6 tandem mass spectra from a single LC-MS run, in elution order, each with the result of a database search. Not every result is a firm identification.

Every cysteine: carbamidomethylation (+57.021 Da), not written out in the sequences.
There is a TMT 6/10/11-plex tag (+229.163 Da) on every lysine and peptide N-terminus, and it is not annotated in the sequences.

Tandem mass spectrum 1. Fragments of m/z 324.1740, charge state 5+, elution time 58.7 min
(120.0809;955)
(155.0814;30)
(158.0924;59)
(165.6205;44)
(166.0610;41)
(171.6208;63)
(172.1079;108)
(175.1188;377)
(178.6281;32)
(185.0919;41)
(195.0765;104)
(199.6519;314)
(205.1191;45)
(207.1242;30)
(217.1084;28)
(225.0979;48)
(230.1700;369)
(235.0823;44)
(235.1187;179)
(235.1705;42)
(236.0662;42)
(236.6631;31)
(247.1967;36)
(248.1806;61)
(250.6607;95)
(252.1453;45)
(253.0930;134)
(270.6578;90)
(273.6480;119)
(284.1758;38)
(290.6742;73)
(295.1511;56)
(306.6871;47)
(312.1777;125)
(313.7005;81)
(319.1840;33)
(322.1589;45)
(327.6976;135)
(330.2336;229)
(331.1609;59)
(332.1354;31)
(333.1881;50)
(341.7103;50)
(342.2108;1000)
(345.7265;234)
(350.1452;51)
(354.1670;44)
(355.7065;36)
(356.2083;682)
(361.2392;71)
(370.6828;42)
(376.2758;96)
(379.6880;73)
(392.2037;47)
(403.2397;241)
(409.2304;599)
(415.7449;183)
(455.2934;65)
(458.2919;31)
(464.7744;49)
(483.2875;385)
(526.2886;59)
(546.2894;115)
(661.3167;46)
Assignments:
y_1 175.1188
y_2 312.1777
y_3 409.2304
y_3^2 205.1191
y_4 546.2894
y_4^2 273.6480
y_5 661.3167
y_5^2 331.1609
y_6^2 379.6880
b_3^2 250.6607
b_5^2 327.6976
b_6^2 356.2083
y_1-NH3 158.0924
y_2-NH3 295.1511
y_3-NH3 392.2037
y_5-H2O^2 322.1589
y_6-H2O^2 370.6828
b_3-NH3 483.2875
b_4-NH3^2 290.6742
b_5-NH3^2 319.1840
internal PG 155.0814
internal HP-CO 207.1242
internal DH-CO 225.0979
internal HP 235.1187
internal DH 253.0930
internal PDH 350.1452
immonium F 120.0809
tag ion 230.1700
Possible sequences:
1. GGRPGGFPDHPHR selected as M+1 (0.99)
Bonds covered: 9 of 12 | Source protein: Pirin (PIR, O00625) | Observed mass: 1615.834 Da (M+1 peak) | Order taken from the database: G1-R3, P4-G5

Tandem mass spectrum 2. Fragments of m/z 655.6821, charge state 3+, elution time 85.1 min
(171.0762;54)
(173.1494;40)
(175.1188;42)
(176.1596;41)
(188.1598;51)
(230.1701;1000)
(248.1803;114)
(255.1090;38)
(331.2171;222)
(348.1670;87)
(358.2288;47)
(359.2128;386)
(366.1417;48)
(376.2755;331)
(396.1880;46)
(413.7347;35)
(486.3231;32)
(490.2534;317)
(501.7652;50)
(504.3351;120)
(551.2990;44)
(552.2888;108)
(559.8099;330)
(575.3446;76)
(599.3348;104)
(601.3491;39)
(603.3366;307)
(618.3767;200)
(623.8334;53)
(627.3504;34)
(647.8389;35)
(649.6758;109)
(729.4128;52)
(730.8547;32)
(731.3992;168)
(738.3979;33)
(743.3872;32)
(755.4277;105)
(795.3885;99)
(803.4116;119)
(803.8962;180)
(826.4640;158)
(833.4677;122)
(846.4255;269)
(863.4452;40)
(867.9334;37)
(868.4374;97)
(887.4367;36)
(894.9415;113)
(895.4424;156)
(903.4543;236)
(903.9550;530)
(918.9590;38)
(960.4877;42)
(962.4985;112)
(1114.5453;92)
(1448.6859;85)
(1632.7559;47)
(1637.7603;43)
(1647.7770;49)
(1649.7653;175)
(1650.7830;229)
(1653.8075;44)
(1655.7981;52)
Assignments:
y_1 376.2755
y_2 504.3351
y_3 618.3767
y_5 833.4677
y_7^2 559.8099
y_11^2 803.4116
b_1 359.2128
b_2 490.2534
b_3 603.3366
b_4 731.3992
b_5 846.4255
b_6^2 501.7652
b_10^2 730.8547
y_2-H2O 486.3231
y_3-NH3 601.3491
y_4-NH3 729.4128
y_7-NH3^2 551.2990
b_7-NH3 1114.5453
a_1 331.2171
a_3 575.3446
parent-NH3^3 649.6758
tag ion 230.1701
Possible sequences:
1. EMLQDRESQNQK selected as M+1 (0.99)
Bonds covered: 10 of 11 | Source protein: LIM domain only protein 7 (LMO7, Q8WWI1) | Observed mass: 1964.024 Da (M+1 peak) | Order taken from the database: S8-Q9

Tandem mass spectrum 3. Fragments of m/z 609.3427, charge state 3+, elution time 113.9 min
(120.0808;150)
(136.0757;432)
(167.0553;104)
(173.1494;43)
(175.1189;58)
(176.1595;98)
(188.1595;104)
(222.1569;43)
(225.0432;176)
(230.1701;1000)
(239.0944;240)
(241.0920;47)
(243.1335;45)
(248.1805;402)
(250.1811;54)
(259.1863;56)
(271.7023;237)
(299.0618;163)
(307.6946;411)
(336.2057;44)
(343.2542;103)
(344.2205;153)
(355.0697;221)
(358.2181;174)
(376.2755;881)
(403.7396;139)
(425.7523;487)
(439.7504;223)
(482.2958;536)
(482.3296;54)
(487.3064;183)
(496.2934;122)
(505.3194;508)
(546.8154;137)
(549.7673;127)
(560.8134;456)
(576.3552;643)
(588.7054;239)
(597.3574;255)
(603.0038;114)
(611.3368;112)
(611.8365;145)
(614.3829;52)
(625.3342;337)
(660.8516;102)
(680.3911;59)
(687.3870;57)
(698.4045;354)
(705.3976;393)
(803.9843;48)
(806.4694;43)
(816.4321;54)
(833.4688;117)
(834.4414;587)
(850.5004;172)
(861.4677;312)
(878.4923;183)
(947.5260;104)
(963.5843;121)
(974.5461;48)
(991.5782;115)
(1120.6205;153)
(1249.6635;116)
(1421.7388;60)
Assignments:
y_1 376.2755
y_2 505.3194
y_3 576.3552
y_4 705.3976
y_5 834.4414
y_6 947.5260
b_1 343.2542
b_2^2 250.1811
b_3 614.3829
b_3^2 307.6946
b_4^2 358.2181
b_5 878.4923
b_5^2 439.7504
b_6 991.5782
b_6^2 496.2934
b_7 1120.6205
b_7^2 560.8134
b_8 1249.6635
b_8^2 625.3342
b_9^2 660.8516
y_2-H2O 487.3064
y_4-H2O 687.3870
y_5-H2O 816.4321
b_2-NH3 482.3296
b_3-NH3 597.3574
b_4-NH3 698.4045
b_5-NH3 861.4677
b_6-NH3 974.5461
a_5 850.5004
a_6 963.5843
parent-H2O^3 603.0038
internal IE 243.1335
immonium Y 136.0757
tag ion 230.1701
Possible sequences:
1. LRDTYIEEAEK selected as M+1 (0.99)
Bonds covered: 10 of 10 | Source protein: Microtubule-associated tumor suppressor 1 (MTUS1, Q9ULD2) | Observed mass: 1825.006 Da (M+1 peak) | Order taken from the database: none

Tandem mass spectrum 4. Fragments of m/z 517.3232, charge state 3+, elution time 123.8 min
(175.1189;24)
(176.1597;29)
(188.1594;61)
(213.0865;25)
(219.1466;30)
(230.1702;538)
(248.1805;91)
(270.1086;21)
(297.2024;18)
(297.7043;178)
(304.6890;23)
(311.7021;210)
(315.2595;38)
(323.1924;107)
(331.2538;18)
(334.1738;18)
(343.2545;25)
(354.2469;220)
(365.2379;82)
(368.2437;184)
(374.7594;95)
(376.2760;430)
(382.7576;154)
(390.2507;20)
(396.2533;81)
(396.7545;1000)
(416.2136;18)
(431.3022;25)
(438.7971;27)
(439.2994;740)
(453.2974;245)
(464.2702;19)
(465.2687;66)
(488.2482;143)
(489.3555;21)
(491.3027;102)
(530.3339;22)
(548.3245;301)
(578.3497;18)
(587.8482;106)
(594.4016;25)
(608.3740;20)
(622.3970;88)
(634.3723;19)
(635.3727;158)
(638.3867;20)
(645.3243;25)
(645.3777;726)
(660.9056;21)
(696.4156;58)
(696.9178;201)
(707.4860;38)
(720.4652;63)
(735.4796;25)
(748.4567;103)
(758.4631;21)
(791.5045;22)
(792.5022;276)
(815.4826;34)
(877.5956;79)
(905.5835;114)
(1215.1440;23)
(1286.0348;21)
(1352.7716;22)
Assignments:
y_1 376.2760
y_4 645.3777
y_4^2 323.1924
y_5 758.4631
b_1 343.2545
b_3 608.3740
b_3^2 304.6890
b_5 792.5022
b_5^2 396.7545
b_6 905.5835
b_6^2 453.2974
b_9^2 587.8482
a_1 315.2595
internal TGE[Dehydrated] 270.1086
tag ion 230.1702
Possible sequences:
1. IHQLALTGE[Dehydrated]K (0.40)
2. IHQLALT[Dehydrated]GEK (0.30)
Observed mass: 1548.948 Da

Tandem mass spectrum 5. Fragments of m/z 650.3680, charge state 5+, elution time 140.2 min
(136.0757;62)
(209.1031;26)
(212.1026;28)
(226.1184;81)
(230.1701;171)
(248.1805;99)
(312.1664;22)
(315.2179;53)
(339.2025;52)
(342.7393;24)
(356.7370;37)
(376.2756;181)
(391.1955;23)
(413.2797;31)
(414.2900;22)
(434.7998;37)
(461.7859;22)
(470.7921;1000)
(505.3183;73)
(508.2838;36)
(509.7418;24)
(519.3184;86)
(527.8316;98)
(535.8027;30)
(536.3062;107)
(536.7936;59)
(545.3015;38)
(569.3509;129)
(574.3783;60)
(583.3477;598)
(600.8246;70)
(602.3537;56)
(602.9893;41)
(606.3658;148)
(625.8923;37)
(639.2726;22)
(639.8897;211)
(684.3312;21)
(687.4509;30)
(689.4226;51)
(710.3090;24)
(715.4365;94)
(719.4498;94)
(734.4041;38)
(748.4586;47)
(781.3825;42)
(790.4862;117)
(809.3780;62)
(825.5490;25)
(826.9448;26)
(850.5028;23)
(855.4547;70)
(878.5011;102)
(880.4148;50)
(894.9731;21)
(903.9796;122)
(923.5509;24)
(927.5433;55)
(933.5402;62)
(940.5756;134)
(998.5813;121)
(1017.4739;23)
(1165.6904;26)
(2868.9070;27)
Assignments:
y_1 376.2756
y_2 505.3183
y_3 606.3658
y_4 719.4498
y_5 790.4862
y_6 927.5433
y_7 998.5813
b_4^2 356.7370
b_5 825.5490
b_5^2 413.2797
b_6 940.5756
b_6^2 470.7921
b_7^2 519.3184
b_8 1165.6904
b_8^2 583.3477
b_9^2 639.8897
b_10^2 689.4226
b_6-NH3 923.5509
b_6-H2O^2 461.7859
internal AH 209.1031
internal PQ 226.1184
internal PQL 339.2025
tag ion 230.1701
Possible sequences:
1. RNVLLDPQLVP[Oxidation]GGGASEMAVAHALTEK (0.60)
2. RNVLLDPQLVPGGGASEM[Oxidation]AVAHALTEK (0.25)
Source protein: T-complex protein 1 subunit gamma (CCT3, P49368) | Observed mass: 3246.804 Da

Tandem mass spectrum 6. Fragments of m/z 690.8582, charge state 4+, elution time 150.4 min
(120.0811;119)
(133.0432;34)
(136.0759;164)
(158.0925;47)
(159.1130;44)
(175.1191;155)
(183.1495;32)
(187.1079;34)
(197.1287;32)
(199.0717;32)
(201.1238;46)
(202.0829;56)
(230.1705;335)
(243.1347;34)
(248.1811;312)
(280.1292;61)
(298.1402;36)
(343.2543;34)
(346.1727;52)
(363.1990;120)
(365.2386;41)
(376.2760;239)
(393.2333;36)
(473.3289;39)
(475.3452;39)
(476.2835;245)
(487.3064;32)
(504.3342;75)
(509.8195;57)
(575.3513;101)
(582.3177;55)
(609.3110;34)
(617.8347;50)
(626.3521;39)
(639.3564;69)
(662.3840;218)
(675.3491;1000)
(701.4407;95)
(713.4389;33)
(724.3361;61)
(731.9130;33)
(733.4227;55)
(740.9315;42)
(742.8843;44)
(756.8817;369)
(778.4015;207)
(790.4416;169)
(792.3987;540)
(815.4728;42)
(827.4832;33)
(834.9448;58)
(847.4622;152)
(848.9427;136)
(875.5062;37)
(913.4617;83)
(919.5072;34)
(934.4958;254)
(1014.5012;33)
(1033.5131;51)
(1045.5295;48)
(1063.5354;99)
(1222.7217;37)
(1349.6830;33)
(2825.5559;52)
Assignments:
y_1 175.1191
y_3 363.1990
y_4 476.2835
y_5 575.3513
y_6 662.3840
y_7 733.4227
y_8 790.4416
y_9 847.4622
y_10 934.4958
y_11 1063.5354
b_1 393.2333
b_3 609.3110
b_4 724.3361
b_8^2 582.3177
b_9^2 617.8347
b_10 1349.6830
b_10^2 675.3491
b_11^2 756.8817
b_12^2 792.3987
b_13^2 848.9427
b_14^2 913.4617
y_1-NH3 158.0925
y_3-NH3 346.1727
y_11-H2O 1045.5295
b_7-NH3 1033.5131
a_1 365.2386
internal SV-CO 159.1130
internal SV 187.1079
internal IS 201.1238
internal SGG 202.0829
internal LE 243.1347
immonium Y 136.0759
tag ion 230.1705
Possible sequences:
1. YSEDRIGLADYALESGGASVISTR selected as M+1 (0.99)
Bonds covered: 18 of 23 | Source protein: SUN domain-containing protein 2 (SUN2, Q9UH99) | Observed mass: 2759.404 Da (M+1 peak) | Order taken from the database: S2-E3, R5-L8, S22-T23

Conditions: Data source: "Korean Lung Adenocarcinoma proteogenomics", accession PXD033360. Taxon: Homo sapiens. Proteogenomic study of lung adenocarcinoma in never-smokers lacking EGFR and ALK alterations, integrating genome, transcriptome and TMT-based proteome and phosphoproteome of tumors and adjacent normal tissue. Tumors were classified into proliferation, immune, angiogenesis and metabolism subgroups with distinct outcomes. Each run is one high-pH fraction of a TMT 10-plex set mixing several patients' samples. The sample: material: lung tissue; clinical group: never-smoker lung adenocarcinoma without EGFR or ALK alteration; extract: tryptic peptides, high-pH reversed-phase fraction, global proteome; fraction: 5. Protease used: trypsin. Measured on Q Exactive (HCD).